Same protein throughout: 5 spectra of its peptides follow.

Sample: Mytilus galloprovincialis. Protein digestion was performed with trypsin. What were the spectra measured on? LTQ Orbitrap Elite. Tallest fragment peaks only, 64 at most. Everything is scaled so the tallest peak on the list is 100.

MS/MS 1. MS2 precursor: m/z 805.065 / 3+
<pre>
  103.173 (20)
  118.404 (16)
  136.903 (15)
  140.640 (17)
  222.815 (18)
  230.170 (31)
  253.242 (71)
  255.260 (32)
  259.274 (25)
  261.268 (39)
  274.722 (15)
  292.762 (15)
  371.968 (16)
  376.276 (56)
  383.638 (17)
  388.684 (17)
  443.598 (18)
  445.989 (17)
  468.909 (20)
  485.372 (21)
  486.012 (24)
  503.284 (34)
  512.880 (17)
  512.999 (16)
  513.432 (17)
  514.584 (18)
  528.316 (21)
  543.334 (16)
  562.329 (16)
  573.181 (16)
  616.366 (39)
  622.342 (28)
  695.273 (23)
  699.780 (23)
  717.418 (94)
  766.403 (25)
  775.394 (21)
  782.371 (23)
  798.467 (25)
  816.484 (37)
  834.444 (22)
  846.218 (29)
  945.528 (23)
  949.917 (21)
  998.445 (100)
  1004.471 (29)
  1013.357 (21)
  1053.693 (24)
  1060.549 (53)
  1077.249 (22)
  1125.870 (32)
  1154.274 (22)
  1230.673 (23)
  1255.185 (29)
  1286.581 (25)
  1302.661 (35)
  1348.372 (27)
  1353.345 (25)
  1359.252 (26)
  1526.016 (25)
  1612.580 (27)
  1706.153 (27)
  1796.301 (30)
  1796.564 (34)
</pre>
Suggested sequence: [TMT6plex]-C[Carbamidomethyl]LLTVEDQNISEC[Carbamidomethyl]MDK[TMT6plex]
Estimated probability: 99%
Identified fragments: y1 (376.28), y3 (622.34), y4 (782.37), y6 (998.45), b2 (503.28), b3 (616.37), b4 (717.42), b5 (816.48), b6 (945.53), b7 (1060.55), b9 (1302.66), b5-H2O (798.47), cleaved tag (230.17)

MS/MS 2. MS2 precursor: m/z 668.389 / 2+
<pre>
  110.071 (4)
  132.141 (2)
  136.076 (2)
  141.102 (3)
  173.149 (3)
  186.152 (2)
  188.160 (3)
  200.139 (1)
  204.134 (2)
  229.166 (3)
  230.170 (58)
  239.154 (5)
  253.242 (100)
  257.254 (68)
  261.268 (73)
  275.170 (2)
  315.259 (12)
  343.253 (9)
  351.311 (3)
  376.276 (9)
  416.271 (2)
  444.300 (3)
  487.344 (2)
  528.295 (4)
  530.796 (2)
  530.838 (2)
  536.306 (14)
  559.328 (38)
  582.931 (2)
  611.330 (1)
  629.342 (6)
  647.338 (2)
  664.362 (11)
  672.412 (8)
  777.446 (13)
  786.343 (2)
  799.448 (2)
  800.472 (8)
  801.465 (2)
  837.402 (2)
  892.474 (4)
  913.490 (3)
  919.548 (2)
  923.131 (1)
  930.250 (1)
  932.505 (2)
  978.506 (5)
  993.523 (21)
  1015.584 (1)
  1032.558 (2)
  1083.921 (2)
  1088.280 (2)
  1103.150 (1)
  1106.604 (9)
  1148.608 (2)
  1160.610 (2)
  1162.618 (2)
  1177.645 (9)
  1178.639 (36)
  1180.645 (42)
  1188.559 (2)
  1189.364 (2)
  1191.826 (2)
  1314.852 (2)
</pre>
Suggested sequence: [TMT6plex]-ITDIQC[Carbamidomethyl]K[TMT6plex]
Estimated probability: 99%
Identified fragments: y1 (376.28), y2 (536.31), y3 (664.36), y4 (777.45), y5 (892.47), y6 (993.52), b1 (343.25), b2 (444.30), b3 (559.33), b4 (672.41), b5 (800.47), y3-NH3 (647.34), a1 (315.26), cleaved tag (230.17)

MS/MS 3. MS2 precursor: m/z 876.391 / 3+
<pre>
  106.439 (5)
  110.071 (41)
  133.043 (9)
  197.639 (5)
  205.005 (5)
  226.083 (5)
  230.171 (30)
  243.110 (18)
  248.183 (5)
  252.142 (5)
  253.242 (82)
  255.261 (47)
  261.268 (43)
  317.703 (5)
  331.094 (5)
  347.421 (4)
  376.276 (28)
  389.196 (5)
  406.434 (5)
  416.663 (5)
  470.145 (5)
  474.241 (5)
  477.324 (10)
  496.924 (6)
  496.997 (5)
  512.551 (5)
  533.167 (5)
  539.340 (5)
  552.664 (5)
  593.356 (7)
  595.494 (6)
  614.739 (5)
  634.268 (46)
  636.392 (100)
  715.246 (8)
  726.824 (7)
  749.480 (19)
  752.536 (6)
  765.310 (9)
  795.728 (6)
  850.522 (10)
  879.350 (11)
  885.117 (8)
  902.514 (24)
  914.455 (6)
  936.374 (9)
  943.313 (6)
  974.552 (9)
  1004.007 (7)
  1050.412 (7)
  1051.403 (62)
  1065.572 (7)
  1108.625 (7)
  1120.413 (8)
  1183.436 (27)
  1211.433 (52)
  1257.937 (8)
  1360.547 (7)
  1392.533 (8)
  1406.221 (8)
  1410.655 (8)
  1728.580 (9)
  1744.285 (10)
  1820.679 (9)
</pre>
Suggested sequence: [TMT6plex]-C[Carbamidomethyl]EDMNGDC[Carbamidomethyl]HGDQETLPYK[TMT6plex]
Estimated probability: 99%
Identified fragments: y1 (376.28), y2 (539.34), y3 (636.39), y4 (749.48), y5 (850.52), b3 (634.27), b4 (765.31), b5 (879.35), b6 (936.37), b7 (1051.40), b8 (1211.43), a8 (1183.44), internal-GDC[Carbamidomethyl]H (470.15), imm H (110.07), imm C(cam) (133.04), cleaved tag (230.17)

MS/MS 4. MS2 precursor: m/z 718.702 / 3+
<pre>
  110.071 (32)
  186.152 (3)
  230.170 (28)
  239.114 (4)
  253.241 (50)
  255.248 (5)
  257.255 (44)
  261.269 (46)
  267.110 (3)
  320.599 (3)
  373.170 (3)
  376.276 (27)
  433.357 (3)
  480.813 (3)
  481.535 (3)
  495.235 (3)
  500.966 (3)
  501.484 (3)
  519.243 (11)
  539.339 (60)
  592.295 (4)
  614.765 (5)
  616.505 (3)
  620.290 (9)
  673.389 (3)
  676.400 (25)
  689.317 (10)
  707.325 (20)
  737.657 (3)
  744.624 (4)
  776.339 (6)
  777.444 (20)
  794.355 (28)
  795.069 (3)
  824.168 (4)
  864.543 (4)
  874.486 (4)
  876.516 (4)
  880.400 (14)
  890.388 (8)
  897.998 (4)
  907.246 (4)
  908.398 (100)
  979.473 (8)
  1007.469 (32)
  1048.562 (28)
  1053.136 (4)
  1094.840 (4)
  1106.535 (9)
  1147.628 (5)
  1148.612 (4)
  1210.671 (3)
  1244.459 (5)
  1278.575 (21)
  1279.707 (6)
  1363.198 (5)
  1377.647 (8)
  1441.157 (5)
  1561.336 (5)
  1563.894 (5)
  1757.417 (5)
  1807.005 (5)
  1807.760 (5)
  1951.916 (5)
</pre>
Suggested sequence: [TMT6plex]-C[Carbamidomethyl]ETSSNVVGDVTHYK[TMT6plex]
Estimated probability: 99%
Identified fragments: y1 (376.28), y2 (539.34), y3 (676.40), y4 (777.44), y5 (876.52), y7 (1048.56), y8 (1147.63), b2 (519.24), b3 (620.29), b4 (707.33), b5 (794.36), b6 (908.40), b7 (1007.47), b8 (1106.54), b10 (1278.58), b11 (1377.65), b4-H2O (689.32), b5-H2O (776.34), b6-H2O (890.39), a3 (592.30), a6 (880.40), a7 (979.47), internal-TH (239.11), internal-GDVT (373.17), imm H (110.07), cleaved tag (230.17)

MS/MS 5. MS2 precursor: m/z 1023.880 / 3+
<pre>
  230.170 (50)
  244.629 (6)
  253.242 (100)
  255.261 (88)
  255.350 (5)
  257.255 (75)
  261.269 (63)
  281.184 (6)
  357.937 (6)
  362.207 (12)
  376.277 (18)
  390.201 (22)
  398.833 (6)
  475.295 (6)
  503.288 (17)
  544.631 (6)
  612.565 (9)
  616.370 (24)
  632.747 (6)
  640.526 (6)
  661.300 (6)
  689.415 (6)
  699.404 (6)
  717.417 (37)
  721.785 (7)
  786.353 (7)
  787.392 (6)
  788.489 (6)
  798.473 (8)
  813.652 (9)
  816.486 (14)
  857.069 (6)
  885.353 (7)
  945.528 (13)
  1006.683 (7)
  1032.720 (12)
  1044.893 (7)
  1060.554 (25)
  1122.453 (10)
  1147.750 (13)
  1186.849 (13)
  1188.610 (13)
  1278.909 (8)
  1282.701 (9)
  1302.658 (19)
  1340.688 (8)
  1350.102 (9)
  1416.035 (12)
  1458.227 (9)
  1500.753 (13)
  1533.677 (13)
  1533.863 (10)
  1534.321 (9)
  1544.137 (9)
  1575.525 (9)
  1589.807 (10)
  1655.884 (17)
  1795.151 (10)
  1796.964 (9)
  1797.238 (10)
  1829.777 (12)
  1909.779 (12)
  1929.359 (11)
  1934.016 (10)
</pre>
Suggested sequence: [TMT6plex]-C[Carbamidomethyl]LLTVEDQNISEC[Carbamidomethyl]MDK[TMT6plex]LSVK[TMT6plex]
Estimated probability: 99%
Identified fragments: y1 (376.28), y5 (1032.72), y6 (1147.75), b1 (390.20), b2 (503.29), b3 (616.37), b4 (717.42), b5 (816.49), b6 (945.53), b7 (1060.55), b8 (1188.61), b9 (1302.66), b4-H2O (699.40), b5-H2O (798.47), a1 (362.21), a2 (475.30), a5 (788.49), cleaved tag (230.17)

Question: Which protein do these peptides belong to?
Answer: Uncharacterized protein (MGAL_10B061575, A0A8B6EA84).

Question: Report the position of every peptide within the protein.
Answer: CLLTVEDQNISECMDK (28-43), CLLTVEDQNISECMDKLSVK (28-47), ITDIQCK (64-70), CETSSNVVGDVTHYK (93-107), CEDMNGDCHGDQETLPYK (269-286).

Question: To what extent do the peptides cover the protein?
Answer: Together they cover 60 out of 314 residues (19%).